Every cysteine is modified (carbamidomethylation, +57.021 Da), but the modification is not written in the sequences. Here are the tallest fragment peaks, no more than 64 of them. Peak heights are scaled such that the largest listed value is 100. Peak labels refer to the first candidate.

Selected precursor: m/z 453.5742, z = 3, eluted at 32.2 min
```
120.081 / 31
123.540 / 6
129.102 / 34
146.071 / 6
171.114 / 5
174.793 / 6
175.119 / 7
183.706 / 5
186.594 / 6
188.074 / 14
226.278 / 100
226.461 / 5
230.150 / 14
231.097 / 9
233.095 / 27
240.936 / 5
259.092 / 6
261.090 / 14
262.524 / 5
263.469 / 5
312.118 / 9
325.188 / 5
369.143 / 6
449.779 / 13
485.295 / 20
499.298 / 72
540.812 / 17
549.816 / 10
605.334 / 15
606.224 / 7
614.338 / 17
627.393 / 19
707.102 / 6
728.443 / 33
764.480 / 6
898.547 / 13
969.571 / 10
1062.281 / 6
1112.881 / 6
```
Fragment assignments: 499.298 is y4, 728.443 is y6, 233.095 is a2, 485.295 is y9++, 627.393 is y5, 540.812 is y10-H2O++, 614.338 is y11++, 605.334 is y11-H2O++, 230.150 is int(TK), 261.090 is b2, 449.779 is y8++, 898.547 is y8, 549.816 is y10++, 231.097 is int(EE-CO), 175.119 is y1, 259.092 is int(EE), 325.188 is int(PVQ), 171.114 is int(GL)
Best candidate: MEEAGLTKPVQR [0.99]
PTMs: none
Precursor mass error: -1.2 ppm
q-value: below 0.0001
Protein match: ABC transporter domain-containing protein (CHLRE_11g467781v5, A0A2K3D802)
Order taken from the database: G5-L6, P9-Q11

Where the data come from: Organisms in this study: Synechocystis sp. PCC 6803 and Chlamydomonas reinhardtii. Recorded for this sample: extract: co-immunoprecipitation eluate, in-gel trypsin digest. Digested with trypsin. Spectra were acquired by HCD fragmentation.